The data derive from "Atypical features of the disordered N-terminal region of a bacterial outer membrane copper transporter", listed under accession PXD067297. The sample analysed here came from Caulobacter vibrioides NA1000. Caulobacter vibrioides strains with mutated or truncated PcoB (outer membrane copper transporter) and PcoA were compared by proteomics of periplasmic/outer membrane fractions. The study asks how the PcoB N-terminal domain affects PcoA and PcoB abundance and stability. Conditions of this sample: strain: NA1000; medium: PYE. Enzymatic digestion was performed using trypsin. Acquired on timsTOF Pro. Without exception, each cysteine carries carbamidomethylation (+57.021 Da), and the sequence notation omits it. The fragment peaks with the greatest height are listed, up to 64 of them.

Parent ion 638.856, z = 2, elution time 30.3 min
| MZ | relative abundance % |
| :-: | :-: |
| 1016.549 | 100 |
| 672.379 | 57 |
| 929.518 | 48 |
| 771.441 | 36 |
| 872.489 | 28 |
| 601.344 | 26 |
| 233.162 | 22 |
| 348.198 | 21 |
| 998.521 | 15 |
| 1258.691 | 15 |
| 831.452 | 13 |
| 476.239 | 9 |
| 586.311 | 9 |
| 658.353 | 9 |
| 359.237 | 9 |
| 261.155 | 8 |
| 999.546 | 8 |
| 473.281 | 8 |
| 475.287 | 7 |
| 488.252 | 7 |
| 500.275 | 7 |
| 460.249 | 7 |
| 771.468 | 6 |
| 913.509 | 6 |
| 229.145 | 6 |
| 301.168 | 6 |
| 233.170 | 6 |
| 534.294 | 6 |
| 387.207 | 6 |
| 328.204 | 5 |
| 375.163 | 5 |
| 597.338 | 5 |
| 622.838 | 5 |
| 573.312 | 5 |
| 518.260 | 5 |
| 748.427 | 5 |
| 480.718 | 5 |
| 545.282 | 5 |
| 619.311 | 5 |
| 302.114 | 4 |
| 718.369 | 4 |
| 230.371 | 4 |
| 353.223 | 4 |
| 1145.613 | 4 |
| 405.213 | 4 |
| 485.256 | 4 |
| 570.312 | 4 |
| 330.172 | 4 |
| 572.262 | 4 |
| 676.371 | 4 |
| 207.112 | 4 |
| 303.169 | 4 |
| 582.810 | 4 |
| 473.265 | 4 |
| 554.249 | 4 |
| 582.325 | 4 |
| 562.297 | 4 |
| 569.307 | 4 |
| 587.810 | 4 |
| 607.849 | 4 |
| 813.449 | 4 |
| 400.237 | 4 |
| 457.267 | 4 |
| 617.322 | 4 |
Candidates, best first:
1. LFSGTVAQNIAR, probability 99%
Molecular formula: C56H93N17O17 | Monoisotopic mass: 1275.6935 Da | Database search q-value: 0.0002 | Source protein: Type I protein secretion ATP-binding protein RsaD (rsaD, A0A0H3C5F7) | Taxon: Caulobacter vibrioides | Observed mass: 1275.697 Da | Termini: one end was not made by the enzyme
Peak identities: 359.237 = y3; 473.281 = y4; 601.344 = y5; 672.379 = y6; 771.441 = y7; 872.489 = y8; 929.518 = y9; 1016.549 = y10; 348.198 = b3; 405.213 = b4; 676.371 = b7; 998.521 = y10-18; 1145.613 = y11-18; 573.312 = y11-18^2+; 387.207 = b4-18; 488.252 = b5-18; 658.353 = b7-18; 233.162 = a2